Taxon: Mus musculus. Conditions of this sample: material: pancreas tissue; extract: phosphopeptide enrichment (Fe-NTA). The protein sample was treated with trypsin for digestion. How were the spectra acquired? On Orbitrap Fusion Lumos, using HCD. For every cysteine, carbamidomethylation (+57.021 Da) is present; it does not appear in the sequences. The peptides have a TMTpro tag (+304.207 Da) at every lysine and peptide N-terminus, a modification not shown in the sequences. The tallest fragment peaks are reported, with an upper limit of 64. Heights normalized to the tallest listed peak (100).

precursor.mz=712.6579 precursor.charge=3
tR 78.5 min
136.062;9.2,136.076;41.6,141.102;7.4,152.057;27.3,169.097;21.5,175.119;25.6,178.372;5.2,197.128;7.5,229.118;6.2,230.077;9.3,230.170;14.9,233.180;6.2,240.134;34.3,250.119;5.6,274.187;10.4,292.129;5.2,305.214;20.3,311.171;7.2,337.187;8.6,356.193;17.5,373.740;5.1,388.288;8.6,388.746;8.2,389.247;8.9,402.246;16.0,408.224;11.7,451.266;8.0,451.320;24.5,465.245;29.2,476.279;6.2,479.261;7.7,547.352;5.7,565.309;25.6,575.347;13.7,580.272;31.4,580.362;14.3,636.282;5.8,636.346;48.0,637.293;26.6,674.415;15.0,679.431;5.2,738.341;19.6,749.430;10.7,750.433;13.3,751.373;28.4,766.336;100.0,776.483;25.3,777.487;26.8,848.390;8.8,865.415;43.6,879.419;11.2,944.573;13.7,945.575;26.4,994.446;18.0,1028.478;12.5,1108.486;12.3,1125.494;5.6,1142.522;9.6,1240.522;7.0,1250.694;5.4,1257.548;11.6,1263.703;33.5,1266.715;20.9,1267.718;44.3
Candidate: CN(+0.98)GEIDNYNDAYQVR
How sure: confident
Modified residues: deamidation on N2; Elemental formula: C83[13C]7H135N23[15N]2O33S; Bonds covered: 14 of 14; Neutral mass: 2134.952 Da
Annotated peaks: 766.336 -> b4, 636.346 -> y5, 865.415 -> y7, 136.076 -> imm. Y, 580.272 -> b2, 465.245 -> b1, 751.373 -> y6, 637.293 -> b3, 565.309 -> y4, 175.119 -> y1, 305.214 -> tag ion, 738.341 -> a4, 994.446 -> b6, 402.246 -> y3, 1028.478 -> y8, 1108.486 -> b7, 1257.548 -> y10, 879.419 -> b5, 274.187 -> y2, 1142.522 -> y9, 230.077 -> int DN, 848.390 -> y7-NH3, 1240.522 -> y10-NH3, 229.118 -> int ID, 1125.494 -> y9-NH3, 292.129 -> int YQ